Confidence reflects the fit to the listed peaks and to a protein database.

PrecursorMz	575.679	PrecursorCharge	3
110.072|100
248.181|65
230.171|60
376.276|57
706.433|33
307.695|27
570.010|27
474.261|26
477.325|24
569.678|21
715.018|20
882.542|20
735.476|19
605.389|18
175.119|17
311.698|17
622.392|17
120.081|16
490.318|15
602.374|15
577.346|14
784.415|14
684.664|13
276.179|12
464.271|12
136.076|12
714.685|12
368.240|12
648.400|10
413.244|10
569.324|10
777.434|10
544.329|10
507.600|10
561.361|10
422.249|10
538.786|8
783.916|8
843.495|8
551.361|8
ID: (tmt)-LAHALFHTQTK(tmt) (secure)
PTMs: a TMT 6/10/11-plex tag on the N-terminus and a TMT 6/10/11-plex tag on K11; Chemical formula: C74[13C]8H131N19[15N]2O19; Calculated mass: 1724.0139 Da; Explained intensity: 59%; Order taken from the database: L1-H3
What each peak is: 110.072 immonium H, 120.081 immonium F, 230.171 whole tag, 276.179 b3++, 311.698 b4++, 368.240 b5++, 376.276 y1, 413.244 y5-H2O++, 422.249 y5++, 477.325 y2, 551.361 b3, 569.678 p-H2O+++, 570.010 p-NH3+++, 605.389 y3, 622.392 b4, 706.433 y4, 735.476 b5, 843.495 y5, 882.542 b6

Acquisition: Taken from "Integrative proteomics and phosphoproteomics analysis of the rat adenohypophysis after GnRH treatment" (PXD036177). Origin (species): Rattus norvegicus. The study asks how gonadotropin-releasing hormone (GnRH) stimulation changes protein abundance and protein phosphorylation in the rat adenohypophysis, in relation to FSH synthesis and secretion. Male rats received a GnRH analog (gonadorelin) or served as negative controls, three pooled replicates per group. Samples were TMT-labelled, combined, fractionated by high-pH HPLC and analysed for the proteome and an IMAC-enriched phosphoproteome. Conditions of this sample: material: adenohypophysis; multiplexed conditions: negative control and GnRH (gonadorelin) treated. Digestion of the proteins employed trypsin. The measurements used Q Exactive HF as the mass spectrometer and HCD for fragmentation.